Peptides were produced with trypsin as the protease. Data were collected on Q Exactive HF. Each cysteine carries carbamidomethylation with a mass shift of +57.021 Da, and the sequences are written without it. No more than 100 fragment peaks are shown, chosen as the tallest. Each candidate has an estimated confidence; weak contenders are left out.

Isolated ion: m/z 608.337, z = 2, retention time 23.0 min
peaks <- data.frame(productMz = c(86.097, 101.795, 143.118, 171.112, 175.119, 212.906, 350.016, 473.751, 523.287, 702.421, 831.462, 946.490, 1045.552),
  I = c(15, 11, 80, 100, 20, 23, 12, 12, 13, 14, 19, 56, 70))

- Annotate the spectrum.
  y1 = 175.119, y6 = 702.421, y7 = 831.462, y8 = 946.490, y8(2+) = 473.751, y9 = 1045.552, y9(2+) = 523.287, b2 = 171.112, a2 = 143.118, L/I immonium = 86.097

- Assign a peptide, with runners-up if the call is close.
  AVVDENTAIKR
Probability: 99%
Runners-up: none close

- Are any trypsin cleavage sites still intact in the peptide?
  1, C-terminal to K10.

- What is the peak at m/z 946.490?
  Peak at m/z 946.490, assigned y8: the last 8 residues (DENTAIKR), charge 1+.

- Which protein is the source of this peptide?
  Methylisocitrate lyase (prpB, A0AAD3ZYM9, Microbacterium maritypicum), residues 133 to 143.

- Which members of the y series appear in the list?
  y1, y6, y7, y8 and y9.